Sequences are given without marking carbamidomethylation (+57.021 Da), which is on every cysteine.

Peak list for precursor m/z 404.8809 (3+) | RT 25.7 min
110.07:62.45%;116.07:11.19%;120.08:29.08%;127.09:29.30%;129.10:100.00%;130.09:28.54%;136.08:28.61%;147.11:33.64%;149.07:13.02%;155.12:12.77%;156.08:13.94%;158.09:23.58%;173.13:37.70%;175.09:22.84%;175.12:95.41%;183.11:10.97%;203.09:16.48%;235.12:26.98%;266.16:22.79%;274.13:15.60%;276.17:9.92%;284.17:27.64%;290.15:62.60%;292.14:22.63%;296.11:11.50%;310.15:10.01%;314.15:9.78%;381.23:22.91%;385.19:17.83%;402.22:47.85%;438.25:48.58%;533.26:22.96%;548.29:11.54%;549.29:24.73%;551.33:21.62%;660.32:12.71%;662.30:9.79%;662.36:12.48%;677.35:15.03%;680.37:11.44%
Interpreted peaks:
- 147.11: y1 +K
- 284.17: y2 +H
- 381.23: y3 +P
- 438.25: y4 +G
- 551.33: y5 +L
- 276.17: y5^2+
- 680.37: y6 +E
- 402.22: b4
- 533.26: b5 +M
- 662.30: b6 +E
- 129.10: y1-18
- 130.09: y1-17
- 266.16: y2-18
- 662.36: y6-18
- 183.11: b2-17
- 314.15: b3-17
- 385.19: b4-17
- 292.14: internal-GPH
- 110.07: Imm-H
Proposed peptide: KAMAMELGPHK
Conf.: 99%
Mods: none
Calculated monoisotopic mass: 1211.6155 Da
Error: +4.4 ppm
Cleavages seen: 7 of 10
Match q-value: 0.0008
Source protein: Carbonyl reductase [NADPH] 2 (Cbr2, P08074)
Protein positions: 161-171
Organism: Mus musculus

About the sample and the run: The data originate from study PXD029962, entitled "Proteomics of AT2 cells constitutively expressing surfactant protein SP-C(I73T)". The sample was sourced from Mus musculus. Digest: trypsin. Fragment spectra were generated by HCD and measured on Q Exactive HF.